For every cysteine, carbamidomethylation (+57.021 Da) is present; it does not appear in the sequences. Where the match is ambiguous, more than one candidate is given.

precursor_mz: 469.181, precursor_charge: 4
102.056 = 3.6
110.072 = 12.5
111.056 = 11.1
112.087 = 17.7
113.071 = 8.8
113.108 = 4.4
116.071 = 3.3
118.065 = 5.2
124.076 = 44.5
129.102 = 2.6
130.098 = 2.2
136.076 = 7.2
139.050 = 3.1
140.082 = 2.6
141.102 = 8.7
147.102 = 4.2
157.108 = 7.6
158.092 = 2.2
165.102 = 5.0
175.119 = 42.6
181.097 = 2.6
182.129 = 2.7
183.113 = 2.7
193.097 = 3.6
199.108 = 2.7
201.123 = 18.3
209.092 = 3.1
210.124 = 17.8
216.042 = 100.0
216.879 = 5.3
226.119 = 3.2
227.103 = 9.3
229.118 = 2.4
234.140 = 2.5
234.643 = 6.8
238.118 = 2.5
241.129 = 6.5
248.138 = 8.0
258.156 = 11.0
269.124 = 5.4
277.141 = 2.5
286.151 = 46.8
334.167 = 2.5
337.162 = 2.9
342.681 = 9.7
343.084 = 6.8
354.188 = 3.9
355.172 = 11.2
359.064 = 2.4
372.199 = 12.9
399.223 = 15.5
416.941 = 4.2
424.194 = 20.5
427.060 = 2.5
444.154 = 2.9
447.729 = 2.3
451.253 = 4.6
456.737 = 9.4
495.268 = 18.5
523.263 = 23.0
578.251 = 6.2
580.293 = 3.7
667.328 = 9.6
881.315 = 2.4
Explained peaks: 102.056 = immonium E | 110.072 = immonium H | 112.087 = immonium R-NH3 | 136.076 = immonium Y | 157.108 = y1-H2O+ | 158.092 = y1-NH3+ | 175.119 = y1+ | 216.042 = immonium Y(ph) | 234.643 = y3++ | 258.156 = a2+ | 269.124 = b2-NH3+ | 286.151 = b2+ | 334.167 = y5-NH3++ | 342.681 = y5++ | 355.172 = b3-H3PO4+ | 399.223 = y6++ | 447.729 = y7-H2O++ | 451.253 = y3-NH3+ | 456.737 = y7++ | 578.251 = y8++ | 580.293 = y4-NH3+ | 667.328 = y5-NH3+
Candidate sequences:
  RES[Phospho]S[Phospho]VY[Phospho]DISEHRR - 98%
Molecular formula: C67H111N24O33P3
Bonds covered: 7 of 12
Protein: Glutamate receptor ionotropic, NMDA 2B (Grin2b, Q01097)
Organism: Mus musculus
Observed mass: 1872.695 Da
Residues the ladder does not order: R1-E2, S3-V5, S9-E10, H11-R12

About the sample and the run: Sample origin: Mus musculus. Peptides were generated by digestion with trypsin. Fragmentation = HCD.